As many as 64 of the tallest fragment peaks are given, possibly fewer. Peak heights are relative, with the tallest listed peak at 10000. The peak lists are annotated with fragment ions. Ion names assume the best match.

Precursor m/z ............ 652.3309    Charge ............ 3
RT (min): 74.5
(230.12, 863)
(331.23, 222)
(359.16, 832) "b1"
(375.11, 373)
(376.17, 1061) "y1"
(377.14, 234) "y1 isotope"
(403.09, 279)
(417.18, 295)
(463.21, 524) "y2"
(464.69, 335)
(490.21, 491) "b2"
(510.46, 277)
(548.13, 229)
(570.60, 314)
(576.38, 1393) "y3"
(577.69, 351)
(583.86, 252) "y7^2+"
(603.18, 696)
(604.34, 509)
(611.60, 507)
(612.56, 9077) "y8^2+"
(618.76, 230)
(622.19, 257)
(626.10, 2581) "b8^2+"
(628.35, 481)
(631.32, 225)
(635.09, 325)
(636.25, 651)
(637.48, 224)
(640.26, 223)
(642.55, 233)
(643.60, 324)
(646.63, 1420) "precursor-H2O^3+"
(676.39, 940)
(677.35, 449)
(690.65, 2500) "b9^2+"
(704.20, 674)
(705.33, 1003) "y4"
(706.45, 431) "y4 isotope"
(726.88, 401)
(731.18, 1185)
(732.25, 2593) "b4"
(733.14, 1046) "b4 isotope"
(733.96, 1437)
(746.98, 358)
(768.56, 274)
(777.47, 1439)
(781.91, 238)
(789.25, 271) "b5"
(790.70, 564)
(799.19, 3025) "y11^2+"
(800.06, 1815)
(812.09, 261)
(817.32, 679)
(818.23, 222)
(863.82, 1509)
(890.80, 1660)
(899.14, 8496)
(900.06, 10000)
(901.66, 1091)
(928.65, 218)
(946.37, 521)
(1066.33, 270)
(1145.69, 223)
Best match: [TMT6plex]-EMLEGFYEEISK[TMT6plex] with a sodium ion in place of a proton (+21.982 Da); the site is not settled [probable]
Protein: FH1/FH2 domain-containing protein 1 (FHOD1, Q9Y613)
Location: 93-104

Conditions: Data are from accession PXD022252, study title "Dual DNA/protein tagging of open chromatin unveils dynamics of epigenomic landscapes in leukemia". The sample originates from Homo sapiens. Sample conditions: material: nuclear lysate; extract: streptavidin enrichment of biotin-tagged chromatin proteins. enzyme=trypsin. Acquisition: CID on LTQ Orbitrap. The fragment scans are low resolution (about ±0.5 m/z).